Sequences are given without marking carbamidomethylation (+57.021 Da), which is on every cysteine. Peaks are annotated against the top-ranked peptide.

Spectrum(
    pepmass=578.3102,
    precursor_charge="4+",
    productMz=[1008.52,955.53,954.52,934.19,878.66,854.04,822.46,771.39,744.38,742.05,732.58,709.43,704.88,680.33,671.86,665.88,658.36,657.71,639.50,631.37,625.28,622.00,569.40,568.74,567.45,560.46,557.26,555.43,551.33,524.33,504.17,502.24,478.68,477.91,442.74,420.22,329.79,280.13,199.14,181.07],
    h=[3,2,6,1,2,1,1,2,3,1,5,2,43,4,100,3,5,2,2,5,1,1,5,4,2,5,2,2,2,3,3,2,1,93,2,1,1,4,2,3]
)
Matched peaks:
557.26,y4
658.36,y5 +T
771.39,y6 +I
442.74,y7++ +L
878.66,y15++
671.86,y17+++ +PC
181.07,b2-H2O
280.13,b3-H2O
704.88,y18+++ or b13-H2O++
Proposed peptide: (+26)-ATVPCLAEKLTSELITHICK
Match confidence: high
Modified residues: an acetaldehyde adduct on the N-terminus | Intensity explained: 49% | Bonds covered: 6 of 19 | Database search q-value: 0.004 | Order taken from the database: A1-V3, P4-C5, L6-E13, H17-K20

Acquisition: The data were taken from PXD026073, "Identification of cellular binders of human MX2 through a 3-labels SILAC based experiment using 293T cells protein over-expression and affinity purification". The biological material was derived from Homo sapiens. Sample conditions: strain: 293T; material: cell lysate; extract: streptavidin affinity purification. Digestion was done with trypsin. The spectra were recorded on LTQ Orbitrap Velos. Fragment m/z values are accurate only to about 0.5.